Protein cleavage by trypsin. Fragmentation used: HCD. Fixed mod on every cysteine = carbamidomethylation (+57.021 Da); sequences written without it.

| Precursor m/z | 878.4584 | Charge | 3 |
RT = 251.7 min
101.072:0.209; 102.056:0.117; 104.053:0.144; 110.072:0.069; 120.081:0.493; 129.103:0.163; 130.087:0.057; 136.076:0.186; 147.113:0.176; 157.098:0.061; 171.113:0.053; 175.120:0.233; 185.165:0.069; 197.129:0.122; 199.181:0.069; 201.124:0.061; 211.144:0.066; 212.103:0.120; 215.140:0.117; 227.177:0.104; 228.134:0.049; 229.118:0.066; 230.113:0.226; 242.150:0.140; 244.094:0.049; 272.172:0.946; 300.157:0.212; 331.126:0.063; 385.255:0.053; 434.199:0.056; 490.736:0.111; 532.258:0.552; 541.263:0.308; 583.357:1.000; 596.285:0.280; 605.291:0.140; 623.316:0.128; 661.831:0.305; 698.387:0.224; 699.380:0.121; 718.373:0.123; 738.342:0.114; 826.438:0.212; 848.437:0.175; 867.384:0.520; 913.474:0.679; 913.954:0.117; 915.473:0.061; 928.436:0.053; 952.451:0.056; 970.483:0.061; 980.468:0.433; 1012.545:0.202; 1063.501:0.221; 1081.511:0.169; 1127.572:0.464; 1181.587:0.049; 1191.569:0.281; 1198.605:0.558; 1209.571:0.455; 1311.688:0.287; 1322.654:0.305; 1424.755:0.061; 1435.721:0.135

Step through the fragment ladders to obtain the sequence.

For the precursor at m/z 878.4584 in charge state 3+, the neutral mass is 2632.353 Da.

y ions in order from the C-terminus, measured from water plus a proton (19.018):
y1 175.120: +156.102 = R
y2 272.172: +97.052 = P
y3 385.255: +113.083 = L/I
y5 583.357: +198.102 = a gap that could be P + T
y6 698.387: +115.030 = D
y7 826.438: +128.051 = Q
y8 913.474: +87.036 = S
y9 1012.545: +99.071 = V
y10 1127.572: +115.027 = D
y11 1198.605: +71.033 = A
y12 1311.688: +113.083 = L/I
y13 1424.755: +113.067 = L/I
Remainder from the last y ion to MH+: 1208.61 = unidentified residues

Starting from a proton (1.007), the b series reads from the N-terminus:
b? 157.098: +156.091 = a gap that could be R, or G + V
b? 623.316: +466.218 = unidentified residues
b? 738.342: +115.026 = D
b? 867.384: +129.042 = E
b? 980.468: +113.084 = L/I
b? 1081.511: +101.043 = T
b? 1209.571: +128.060 = Q
b? 1322.654: +113.083 = L/I
b? 1435.721: +113.067 = L/I

From these steps alone: {156.091}{466.218}DELTQLLADVSQD{198.102}LPR. Read L as L or I.

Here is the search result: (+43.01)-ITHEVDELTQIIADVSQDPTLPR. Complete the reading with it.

156.091 Da is (+43.01)-I, whose residues add up to 156.090.
466.218 Da is THEV, whose residues add up to 466.218.
198.102 Da is PT, whose residues add up to 198.100.
The whole peptide comes to 2632.334 Da, against 2632.353 measured.

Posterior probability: 0.99
Explained peaks:
101.072,Q immonium
102.056,E immonium
110.072,H immonium
129.103,a1
157.098,b1
175.120,y1
197.129,internal-LT-H2O
199.181,internal-II-CO
201.124,internal-EV-CO
211.144,internal-LP
212.103,internal-TQ-H2O
215.140,internal-LT
227.177,internal-II
229.118,internal-EV
230.113,internal-TQ
242.150,internal-QI
244.094,internal-QD
272.172,y2
300.157,internal-IAD
331.126,internal-SQD
385.255,y3
434.199,b7++
490.736,b8++
532.258,b9-H2O++
541.263,b9++
583.357,y5
596.285,b10-H2O++
605.291,b10++
623.316,b5
661.831,b11++
698.387,y6
718.373,b12++
738.342,b6
826.438,y7
867.384,b7
913.474,y8
980.468,b8
1012.545,y9
1063.501,b9-H2O
1081.511,b9
1127.572,y10
1181.587,b21++
1191.569,b10-H2O
1198.605,y11
1209.571,b10
1311.688,y12
1322.654,b11
1424.755,y13
1435.721,b12